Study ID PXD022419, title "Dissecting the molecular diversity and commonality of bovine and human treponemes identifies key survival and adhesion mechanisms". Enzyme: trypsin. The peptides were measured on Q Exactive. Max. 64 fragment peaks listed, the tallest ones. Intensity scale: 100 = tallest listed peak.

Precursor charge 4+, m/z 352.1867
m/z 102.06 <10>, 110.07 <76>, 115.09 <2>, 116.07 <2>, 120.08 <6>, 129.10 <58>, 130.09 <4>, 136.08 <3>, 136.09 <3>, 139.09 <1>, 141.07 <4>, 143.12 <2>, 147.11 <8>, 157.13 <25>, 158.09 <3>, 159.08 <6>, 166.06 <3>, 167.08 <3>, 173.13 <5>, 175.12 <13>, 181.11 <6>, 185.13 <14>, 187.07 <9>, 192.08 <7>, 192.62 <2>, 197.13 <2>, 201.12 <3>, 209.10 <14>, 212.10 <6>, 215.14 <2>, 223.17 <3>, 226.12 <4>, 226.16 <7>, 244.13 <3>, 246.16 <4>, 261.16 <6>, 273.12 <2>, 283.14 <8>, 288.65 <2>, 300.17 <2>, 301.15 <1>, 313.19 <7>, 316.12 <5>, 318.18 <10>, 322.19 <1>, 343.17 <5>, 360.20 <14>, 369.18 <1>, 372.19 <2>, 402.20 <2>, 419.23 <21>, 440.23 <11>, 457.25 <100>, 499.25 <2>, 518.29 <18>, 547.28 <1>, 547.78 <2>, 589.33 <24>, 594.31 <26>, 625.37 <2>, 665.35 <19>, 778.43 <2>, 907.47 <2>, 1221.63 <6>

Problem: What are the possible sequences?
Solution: SPKGEEIAHPNAR
Match probability: 0.99

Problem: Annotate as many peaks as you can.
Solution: y4 457.25; imm. H 110.07; y5 594.31; y6 665.35; AH internal 209.10; y3 360.20; y1 175.12; y12 3+ 440.23; imm. E 102.06; GE internal 187.07; PNA internal 283.14; PK internal 226.16; b3 313.19; AH-CO internal 181.11; y11 1221.63; PN internal 212.10; GE-CO internal 159.08; GEE internal 316.12; y3-NH3 343.17; y2 246.16; b2-H2O 167.08; y1-NH3 158.09; y8 907.47; y7 778.43; b5 499.25; IAH internal 322.19; y10 2+ 547.28
Probably co-isolated: IAVTGNK, 2+, precursor 351.71. Ions: y1 147.11; b2 185.13; y2 261.16; y3 318.18; y4 419.23; y5 518.29; y6 589.33